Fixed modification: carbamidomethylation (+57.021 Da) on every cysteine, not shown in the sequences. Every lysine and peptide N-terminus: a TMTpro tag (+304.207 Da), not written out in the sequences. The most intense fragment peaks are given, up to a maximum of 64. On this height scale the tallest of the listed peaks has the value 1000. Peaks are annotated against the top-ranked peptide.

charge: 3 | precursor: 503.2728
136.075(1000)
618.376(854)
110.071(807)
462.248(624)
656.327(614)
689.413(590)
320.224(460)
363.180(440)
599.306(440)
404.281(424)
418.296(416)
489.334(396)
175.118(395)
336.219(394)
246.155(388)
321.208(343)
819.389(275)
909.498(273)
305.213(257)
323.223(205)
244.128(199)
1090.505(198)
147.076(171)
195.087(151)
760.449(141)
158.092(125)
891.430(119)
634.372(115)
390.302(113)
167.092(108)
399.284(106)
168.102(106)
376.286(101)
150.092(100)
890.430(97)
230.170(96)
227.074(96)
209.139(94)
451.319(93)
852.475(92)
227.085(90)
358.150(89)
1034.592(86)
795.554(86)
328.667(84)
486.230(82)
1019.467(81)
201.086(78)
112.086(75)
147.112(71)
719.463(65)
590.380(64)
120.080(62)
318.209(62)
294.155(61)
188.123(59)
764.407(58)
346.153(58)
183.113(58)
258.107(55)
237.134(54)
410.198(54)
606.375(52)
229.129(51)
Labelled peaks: 175.118 = y1 +R; 363.180 = y3 +GM; 462.248 = y4 +V; 599.306 = y5 +H; 656.327 = y6 +G; 328.667 = y6++; 819.389 = y7 +Y; 410.198 = y7++; 890.430 = y8 +A; 1019.467 = y9 +E; 1090.505 = y10 +A; 418.296 = b1 +L; 489.334 = b2 +A; 618.376 = b3 +E; 689.413 = b4 +A; 852.475 = b5 +Y; 909.498 = b6 +G; 158.092 = y1-NH3; 346.153 = y3-NH3; 390.302 = a1; 590.380 = a3; 167.092 = GH-CO internal; 195.087 = GH internal; 201.086 = AE internal; 209.139 = HV-CO internal; 237.134 = HV internal; 294.155 = GHV internal; 358.150 = YGH internal; 110.071 = imm(H); 112.086 = imm(R-NH3); 136.075 = imm(Y); 305.213 = intact tag
Peptide call: LAEAYGHVGMR
Posterior probability: 0.99
Theoretical neutral mass: 1506.7938 Da
Precursor mass error: +1.9 ppm
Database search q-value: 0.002
Observed mass: 1506.797 Da
Residues the ladder does not order: G9-M10

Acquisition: The proteins were cleaved with trypsin. The instrument was Orbitrap Exploris 480. Where isotope peaks gave a fragment's charge, it was converted to its singly charged m/z.